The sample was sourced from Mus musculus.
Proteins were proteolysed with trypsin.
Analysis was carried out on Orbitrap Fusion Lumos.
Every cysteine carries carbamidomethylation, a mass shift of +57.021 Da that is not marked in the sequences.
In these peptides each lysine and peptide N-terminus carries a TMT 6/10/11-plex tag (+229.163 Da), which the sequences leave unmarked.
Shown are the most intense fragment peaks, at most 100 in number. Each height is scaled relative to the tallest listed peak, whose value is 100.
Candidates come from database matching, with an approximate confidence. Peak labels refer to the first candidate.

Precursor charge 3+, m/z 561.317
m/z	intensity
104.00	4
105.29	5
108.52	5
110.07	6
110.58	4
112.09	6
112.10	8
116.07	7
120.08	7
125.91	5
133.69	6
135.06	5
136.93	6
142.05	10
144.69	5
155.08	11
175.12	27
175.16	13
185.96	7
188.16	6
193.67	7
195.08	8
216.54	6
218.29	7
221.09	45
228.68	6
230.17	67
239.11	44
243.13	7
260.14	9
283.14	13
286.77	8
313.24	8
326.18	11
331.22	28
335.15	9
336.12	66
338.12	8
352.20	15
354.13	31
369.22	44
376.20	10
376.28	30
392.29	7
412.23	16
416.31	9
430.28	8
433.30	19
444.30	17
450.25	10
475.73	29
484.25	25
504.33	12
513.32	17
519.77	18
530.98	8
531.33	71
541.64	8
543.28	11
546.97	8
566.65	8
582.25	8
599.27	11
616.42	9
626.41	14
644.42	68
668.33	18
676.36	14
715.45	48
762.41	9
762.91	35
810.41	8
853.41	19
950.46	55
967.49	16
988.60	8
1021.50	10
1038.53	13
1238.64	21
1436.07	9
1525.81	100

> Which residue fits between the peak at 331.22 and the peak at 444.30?
The spacing comes out at 113.08. That corresponds to leucine or isoleucine (L/I), residue mass 113.08.

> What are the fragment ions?
175.12 → y1
369.22 → y3
967.49 → y8
484.25 → y8^2+
1038.53 → y9
519.77 → y9^2+
1238.64 → y11
676.36 → y12^2+
331.22 → b1
444.30 → b2
531.33 → b3
644.42 → b4
715.45 → b5
352.20 → y3-NH3
668.33 → y5-NH3
853.41 → y7-NH3
950.46 → y8-NH3
475.73 → y8-NH3^2+
1021.50 → y9-NH3
513.32 → b3-H2O
626.41 → b4-H2O
416.31 → a2
616.42 → a4
155.08 → int. PG
283.14 → int. PGQ
599.27 → int. PGQCR
112.09 → immonium R-NH3
230.17 → tag ion

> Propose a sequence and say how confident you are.
TLSLAPGQCRPPR [very strong]

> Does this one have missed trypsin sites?
None.